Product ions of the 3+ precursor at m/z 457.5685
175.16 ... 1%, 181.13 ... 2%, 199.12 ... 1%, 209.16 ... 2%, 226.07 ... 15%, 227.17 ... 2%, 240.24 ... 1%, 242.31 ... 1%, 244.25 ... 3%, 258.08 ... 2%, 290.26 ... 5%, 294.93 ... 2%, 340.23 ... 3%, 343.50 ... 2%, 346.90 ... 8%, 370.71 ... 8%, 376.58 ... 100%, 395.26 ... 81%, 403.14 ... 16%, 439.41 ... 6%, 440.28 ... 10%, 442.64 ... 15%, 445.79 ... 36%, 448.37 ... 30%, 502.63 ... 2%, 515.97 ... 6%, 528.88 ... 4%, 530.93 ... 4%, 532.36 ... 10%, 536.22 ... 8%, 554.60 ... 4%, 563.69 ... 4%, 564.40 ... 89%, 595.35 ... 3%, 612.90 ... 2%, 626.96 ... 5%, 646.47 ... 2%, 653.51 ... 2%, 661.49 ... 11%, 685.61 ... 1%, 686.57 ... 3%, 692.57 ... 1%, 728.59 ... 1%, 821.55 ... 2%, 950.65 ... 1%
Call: ENPQIKEEIDR
Estimated confidence: 99%
Lower-ranked matches: -
Modifications: none; Theoretical neutral mass: 1369.6838 Da; Precursor mass error: -0.1 ppm; Share of listed intensity explained: 68%; Cleavages seen: 7 of 10; Source protein: Protein RecA (recA, A6QGI4); Organism: Staphylococcus aureus; Precursor neutral mass: 1369.684 Da
Fragment matches: 226.07 is b2-H2O, 244.25 is b2, 290.26 is y2, 346.90 is b6-H2O++, 370.71 is y9-H2O+++, 376.58 is y9+++, 395.26 is y6++, 403.14 is y3, 515.97 is y8++, 532.36 is y4, 564.40 is y9++, 661.49 is y5

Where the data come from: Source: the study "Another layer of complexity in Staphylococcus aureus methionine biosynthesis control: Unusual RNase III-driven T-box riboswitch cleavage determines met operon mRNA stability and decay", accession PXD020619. Organism of origin: Staphylococcus aureus subsp. aureus str. Newman. Digestion of the proteins employed trypsin. MS2 resolution: low (0.5 m/z tolerance).